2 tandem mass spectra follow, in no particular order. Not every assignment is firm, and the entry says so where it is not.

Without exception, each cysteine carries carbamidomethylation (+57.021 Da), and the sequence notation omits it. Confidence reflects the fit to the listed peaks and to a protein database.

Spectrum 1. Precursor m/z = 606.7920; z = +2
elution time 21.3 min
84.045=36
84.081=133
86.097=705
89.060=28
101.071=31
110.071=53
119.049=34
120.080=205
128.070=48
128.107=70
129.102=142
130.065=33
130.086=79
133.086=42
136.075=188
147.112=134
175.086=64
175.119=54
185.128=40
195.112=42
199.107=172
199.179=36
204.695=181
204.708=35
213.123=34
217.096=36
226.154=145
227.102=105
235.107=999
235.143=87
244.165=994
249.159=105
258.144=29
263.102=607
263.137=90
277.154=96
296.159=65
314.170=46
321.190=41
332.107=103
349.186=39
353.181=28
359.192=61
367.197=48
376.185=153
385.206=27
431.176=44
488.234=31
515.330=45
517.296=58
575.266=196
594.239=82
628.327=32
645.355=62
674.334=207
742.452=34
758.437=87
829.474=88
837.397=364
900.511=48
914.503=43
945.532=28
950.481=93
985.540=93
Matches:
1. DFIYVSQ(deam)DPK	99%
Elemental formula: C56H81N11O19
Error: -1.3 ppm
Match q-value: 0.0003
Source protein: Trifunctional enzyme subunit beta, mitochondrial (Hadhb, Q99JY0)
Position in protein: 340-349
Residues whose order the peaks leave open: D1-F2
Ions assigned:
y1	147.11
y2	244.17
y3	359.19
y4	488.23
y5	575.27
y6	674.33
y7	837.40
y8	950.48
b2	263.10
b3	376.19
y1-H2O	129.10
y1-NH3	130.09
y2-H2O	226.15
a2	235.11
internal YV-CO	235.14
internal IY-CO	249.16
internal YV	263.14
internal IY	277.15
internal SQ(deam)D	332.11
internal VSQ(deam)D	431.18
imm(K-NH3)	84.08
imm(L/I)	86.10
imm(F)	120.08
imm(Y)	136.08

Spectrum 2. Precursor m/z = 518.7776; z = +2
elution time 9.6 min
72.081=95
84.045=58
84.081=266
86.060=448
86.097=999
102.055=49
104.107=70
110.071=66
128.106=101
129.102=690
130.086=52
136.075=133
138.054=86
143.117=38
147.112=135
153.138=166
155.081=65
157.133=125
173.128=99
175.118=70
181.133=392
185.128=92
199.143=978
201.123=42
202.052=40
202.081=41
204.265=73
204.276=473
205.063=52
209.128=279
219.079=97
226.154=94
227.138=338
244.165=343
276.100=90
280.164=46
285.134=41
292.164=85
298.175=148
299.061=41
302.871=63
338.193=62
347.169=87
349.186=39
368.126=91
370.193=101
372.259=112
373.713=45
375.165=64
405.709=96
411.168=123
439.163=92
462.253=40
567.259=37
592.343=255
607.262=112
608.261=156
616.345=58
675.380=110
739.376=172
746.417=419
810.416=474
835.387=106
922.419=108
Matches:
1. (ac)-ALAM(ox)GYKPK	80%
Ions assigned:
y1	147.11
y2	244.17
y3	372.26
y5	592.34
y6	739.38
y6 2+	370.19
y7	810.42
y7 2+	405.71
y8 2+	462.25
b2	227.14
b3	298.18
y1-H2O	129.10
y1-NH3	130.09
y2-H2O	226.15
y6-CH4SO	675.38
y6-CH4SO 2+	338.19
y7-CH4SO	746.42
y7-CH4SO 2+	373.71
b2-H2O	209.13
b3-H2O	280.16
a1	86.06
a2	199.14
internal LA-CO	157.13
internal LA	185.13
internal M(ox)G	205.06
internal AM(ox)	219.08
internal AM(ox)G	276.10
internal YK	292.16
internal GYK	349.19
internal M(ox)GY	368.13
internal AM(ox)GY	439.16
imm(K-NH3)	84.08
imm(L/I)	86.10
imm(Y)	136.08

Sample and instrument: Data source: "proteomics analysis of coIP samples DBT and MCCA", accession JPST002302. The sample originates from Mus musculus. Experimental condition: genotype: wild type; treatment: anti-MCCA antibody pull-down. The protein sample was treated with trypsin for digestion. The peptide ions were fragmented by HCD; the mass spectrometer was Q Exactive.